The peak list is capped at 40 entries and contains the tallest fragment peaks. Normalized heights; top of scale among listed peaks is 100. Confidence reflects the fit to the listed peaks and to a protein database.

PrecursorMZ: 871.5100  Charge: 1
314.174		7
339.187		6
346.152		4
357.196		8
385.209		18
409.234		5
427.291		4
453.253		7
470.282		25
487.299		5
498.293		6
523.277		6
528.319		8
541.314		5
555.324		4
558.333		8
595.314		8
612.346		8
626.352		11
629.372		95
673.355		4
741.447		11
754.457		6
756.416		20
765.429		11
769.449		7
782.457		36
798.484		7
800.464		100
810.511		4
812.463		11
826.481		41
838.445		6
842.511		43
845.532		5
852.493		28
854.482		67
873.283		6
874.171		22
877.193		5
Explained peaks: y4 (487.30), y5 +A (558.33), y6 +A (629.37), b3 +LEA (314.17), b4 +A (385.21), b5 +L (498.29), b6 +Q (626.35), b7 +R (782.46), y5-NH3 (541.31), y6-NH3 (612.35), b7-NH3 (765.43), a7 (754.46), precursor-NH3 (854.48)
Call: LEAALQRA 98%
Elemental formula: C37H66N12O12
Mass error: +11.9 ppm
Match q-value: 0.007
Taxon: Homo sapiens
Neutral mass: 870.503 Da
Order not fixed by the main ion series: L1-E2

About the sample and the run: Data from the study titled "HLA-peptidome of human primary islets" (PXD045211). Sample origin: Homo sapiens. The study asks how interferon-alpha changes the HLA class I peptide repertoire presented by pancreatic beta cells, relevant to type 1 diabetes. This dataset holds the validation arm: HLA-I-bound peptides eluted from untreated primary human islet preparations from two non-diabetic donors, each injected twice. Data were acquired on peptides that had not been treated with a protease. Mass spectrometer: timsTOF SCP.